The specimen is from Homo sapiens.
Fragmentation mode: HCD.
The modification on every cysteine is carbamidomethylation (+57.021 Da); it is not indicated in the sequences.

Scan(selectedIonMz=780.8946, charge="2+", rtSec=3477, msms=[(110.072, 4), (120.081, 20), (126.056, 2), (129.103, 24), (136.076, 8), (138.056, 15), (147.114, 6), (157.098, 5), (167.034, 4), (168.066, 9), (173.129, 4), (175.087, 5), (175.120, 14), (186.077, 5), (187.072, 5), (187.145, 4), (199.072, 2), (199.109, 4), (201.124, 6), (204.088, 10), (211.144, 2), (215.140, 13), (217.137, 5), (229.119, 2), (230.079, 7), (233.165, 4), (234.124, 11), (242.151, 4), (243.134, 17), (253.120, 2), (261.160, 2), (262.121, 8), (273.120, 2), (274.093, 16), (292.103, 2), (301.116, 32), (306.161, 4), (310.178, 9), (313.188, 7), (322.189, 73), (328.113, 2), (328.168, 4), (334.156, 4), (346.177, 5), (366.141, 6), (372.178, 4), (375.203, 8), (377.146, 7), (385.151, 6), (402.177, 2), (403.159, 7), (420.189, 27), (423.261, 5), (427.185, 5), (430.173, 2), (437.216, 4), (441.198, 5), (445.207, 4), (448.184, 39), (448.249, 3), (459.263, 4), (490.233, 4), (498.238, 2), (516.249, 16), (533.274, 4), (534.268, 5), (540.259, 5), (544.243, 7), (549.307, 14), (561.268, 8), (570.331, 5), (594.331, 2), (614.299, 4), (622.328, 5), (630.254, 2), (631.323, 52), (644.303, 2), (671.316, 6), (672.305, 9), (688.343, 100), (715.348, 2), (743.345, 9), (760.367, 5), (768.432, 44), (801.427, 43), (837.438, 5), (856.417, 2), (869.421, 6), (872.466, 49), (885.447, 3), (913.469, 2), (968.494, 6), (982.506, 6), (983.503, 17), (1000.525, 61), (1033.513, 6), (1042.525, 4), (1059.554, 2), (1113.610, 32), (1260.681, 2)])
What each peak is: 175.120 [y1 +R], 322.189 [y2 +F], 437.216 [y3 +D], 534.268 [y4 +P], 631.323 [y5 +P], 688.343 [y6 +G], 801.427 [y7 +L], 872.466 [y8 +A], 1000.525 [y9 +Q], 1113.610 [y10 +I], 1260.681 [y11 +F], 187.072 [b2 +AD], 301.116 [b3 +N], 448.184 [b4 +F], 561.268 [b5 +I], 760.367 [b7 +QA], 420.189 [y3-NH3], 614.299 [y5-NH3], 982.506 [y9-H2O], 983.503 [y9-NH3], 622.328 [y11-NH3++], 430.173 [b4-H2O], 544.243 [b5-NH3], 671.316 [b6-H2O], 672.305 [b6-NH3], 743.345 [b7-NH3], 856.417 [b8-NH3], 273.120 [a3], 533.274 [a5], 230.079 [int. DN], 233.165 [int. FI-CO], 234.124 [int. NF-CO], 242.151 [int. IQ], 261.160 [int. FI], 262.121 [int. NF], 313.188 [int. IQA], 375.203 [int. NFI], 377.146 [int. DNF], 490.233 [int. DNFI], 120.081 [imm F]
Rank 1: ADNFIQALGPPDFR
Confidence in the match: 0.99
Not ruled out: n/a
Monoisotopic mass: 1559.7732 Da | Precursor mass error: +0.9 ppm | Share of listed intensity explained: 65% | Backbone bonds with an ion: 12 of 13 | Organism: Homo sapiens | Order taken from the database: A1-D2